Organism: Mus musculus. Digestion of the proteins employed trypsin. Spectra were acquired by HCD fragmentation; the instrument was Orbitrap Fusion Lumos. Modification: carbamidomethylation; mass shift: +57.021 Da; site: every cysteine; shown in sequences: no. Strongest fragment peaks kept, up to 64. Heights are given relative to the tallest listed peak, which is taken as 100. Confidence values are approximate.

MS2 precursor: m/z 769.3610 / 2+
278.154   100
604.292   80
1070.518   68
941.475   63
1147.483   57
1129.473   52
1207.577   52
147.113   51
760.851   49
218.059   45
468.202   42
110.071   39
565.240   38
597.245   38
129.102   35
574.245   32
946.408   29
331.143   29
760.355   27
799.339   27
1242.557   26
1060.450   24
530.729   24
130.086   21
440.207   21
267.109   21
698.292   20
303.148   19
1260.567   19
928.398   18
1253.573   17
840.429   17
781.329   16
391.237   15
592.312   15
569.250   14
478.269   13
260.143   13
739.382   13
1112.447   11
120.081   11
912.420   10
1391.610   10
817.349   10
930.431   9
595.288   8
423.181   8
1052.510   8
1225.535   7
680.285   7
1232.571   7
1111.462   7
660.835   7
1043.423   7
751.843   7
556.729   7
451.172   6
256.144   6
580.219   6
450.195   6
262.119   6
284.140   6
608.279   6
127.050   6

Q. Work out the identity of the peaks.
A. [(147.113, "y1+ +K"), (278.154, "y2+ +M"), (391.237, "y3+ +I"), (478.269, "y4+ +S"), (592.312, "y5+ +N"), (739.382, "y6+ +F"), (840.429, "y7+ +T"), (941.475, "y8+ +T"), (1070.518, "y9+ +E"), (1207.577, "y10+ +H"), (604.292, "y10++"), (660.835, "y11++ +I"), (218.059, "b2+ +CG"), (331.143, "b3+ +I"), (468.202, "b4+ +H"), (597.245, "b5+ +E"), (698.292, "b6+ +T"), (799.339, "b7+ +T"), (946.408, "b8+ +F"), (1060.450, "b9+ +N"), (530.729, "b9++"), (1147.483, "b10+ +S"), (574.245, "b10++"), (1260.567, "b11+ +I"), (1391.610, "b12+ +M"), (129.102, "y1-H2O+"), (130.086, "y1-NH3+"), (260.143, "y2-H2O+"), (1052.510, "y9-H2O+"), (595.288, "y10-H2O++"), (450.195, "b4-H2O+"), (680.285, "b6-H2O+"), (781.329, "b7-H2O+"), (928.398, "b8-H2O+"), (1043.423, "b9-NH3+"), (1129.473, "b10-H2O+"), (565.240, "b10-H2O++"), (1242.557, "b11-H2O+"), (303.148, "a3+"), (440.207, "a4+"), (569.250, "a5+"), (1232.571, "a11+"), (760.355, "precursor-H2O++"), (760.851, "precursor-NH3++"), (262.119, "internal FN"), (267.109, "internal HE"), (110.071, "immonium H"), (120.081, "immonium F")]

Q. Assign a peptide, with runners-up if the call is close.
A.
1. CGIHETTFNSIMK, 0.99